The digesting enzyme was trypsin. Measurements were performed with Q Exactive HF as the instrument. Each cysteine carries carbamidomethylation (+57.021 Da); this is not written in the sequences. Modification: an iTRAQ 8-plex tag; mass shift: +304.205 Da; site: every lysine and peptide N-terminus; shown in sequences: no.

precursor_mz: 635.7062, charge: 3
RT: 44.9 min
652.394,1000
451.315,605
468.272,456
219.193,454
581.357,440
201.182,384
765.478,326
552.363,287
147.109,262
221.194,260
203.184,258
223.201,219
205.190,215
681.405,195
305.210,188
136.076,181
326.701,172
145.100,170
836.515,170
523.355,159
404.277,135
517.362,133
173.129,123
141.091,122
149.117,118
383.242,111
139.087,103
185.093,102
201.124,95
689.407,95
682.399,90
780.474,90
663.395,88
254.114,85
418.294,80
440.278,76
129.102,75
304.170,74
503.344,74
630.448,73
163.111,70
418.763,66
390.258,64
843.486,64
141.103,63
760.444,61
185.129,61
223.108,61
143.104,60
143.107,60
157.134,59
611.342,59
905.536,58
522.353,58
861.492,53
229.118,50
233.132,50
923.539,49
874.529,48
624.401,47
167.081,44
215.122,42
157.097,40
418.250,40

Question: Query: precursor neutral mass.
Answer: 1904.097 Da, the result of (m/z minus 1.00728) times 3.

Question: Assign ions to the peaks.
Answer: 451.315 (y1 +K), 552.363 (y2 +T), 681.405 (y3 +E), 780.474 (y4 +V), 468.272 (b1 +Y), 581.357 (b2 +I), 652.394 (b3 +A), 765.478 (b4 +I), 836.515 (b5 +A), 923.539 (b6 +S), 663.395 (y3-H2O), 905.536 (b6-H2O), 440.278 (a1), 624.401 (a3), 157.134 (internal-IA-CO), 173.129 (internal-TV-CO), 185.129 (internal-IA), 201.124 (internal-TV), 229.118 (internal-VE), 136.076 (imm Y), 305.210 (whole tag)

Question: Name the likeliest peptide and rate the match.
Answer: YIAIASTTVETK
Conf.: firm

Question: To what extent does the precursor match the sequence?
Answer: The mass error is -5.9 ppm, as the calculated m/z is 635.7099.

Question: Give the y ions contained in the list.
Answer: y1, y2, y3 and y4.

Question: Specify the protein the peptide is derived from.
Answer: Rab GDP dissociation inhibitor (A0A8C2XW53), residues 373 to 384; number of other genes with the same peptide: 6.

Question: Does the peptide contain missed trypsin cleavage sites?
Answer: No missed sites.